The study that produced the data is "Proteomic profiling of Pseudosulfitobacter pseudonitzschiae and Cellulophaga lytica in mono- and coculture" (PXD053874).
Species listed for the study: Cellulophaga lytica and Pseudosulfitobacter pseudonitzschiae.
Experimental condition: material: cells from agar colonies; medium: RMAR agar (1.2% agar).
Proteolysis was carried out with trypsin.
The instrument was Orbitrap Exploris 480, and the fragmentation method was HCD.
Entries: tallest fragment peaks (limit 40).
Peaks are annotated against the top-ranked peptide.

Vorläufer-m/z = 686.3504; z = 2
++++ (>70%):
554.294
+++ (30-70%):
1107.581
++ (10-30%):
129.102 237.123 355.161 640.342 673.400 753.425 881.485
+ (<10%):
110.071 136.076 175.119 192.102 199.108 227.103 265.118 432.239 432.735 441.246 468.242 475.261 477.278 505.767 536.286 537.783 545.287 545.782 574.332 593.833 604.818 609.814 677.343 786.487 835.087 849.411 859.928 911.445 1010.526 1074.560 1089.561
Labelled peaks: {"y1+ +R": 175.119, "y4+ +SSK": 477.278, "y5+ +Y": 640.342, "y6+ +L": 753.425, "y7+ +Q": 881.485, "y7++": 441.246, "y8+ +E": 1010.526, "y8++": 505.767, "y9+ +P": 1107.581, "y9++": 554.294, "y10++ +T": 604.818, "b2+ +YT": 265.118, "y7-H2O++": 432.239, "y7-NH3++": 432.735, "y9-H2O+": 1089.561, "y9-H2O++": 545.287, "y9-NH3++": 545.782, "a2+": 237.123, "p-H2O++": 677.343, "internal-TP": 199.108, "internal-PE": 227.103, "internal-PEQ": 355.161, "Imm-Y": 136.076}
Proposed peptide: YTPEQLYSSKR
Probability correct: 0.99
Runners-up: n/a
Formula: C61H94N16O20
Theoretical neutral mass: 1370.6830 Da
Mass error: +2.3 ppm
Intensity explained: 80%
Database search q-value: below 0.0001
From protein: Band 7 protein (Celly_2960, F0RCP5)
Residues: 135-145
Species: Cellulophaga lytica
Measured neutral mass: 1370.686 Da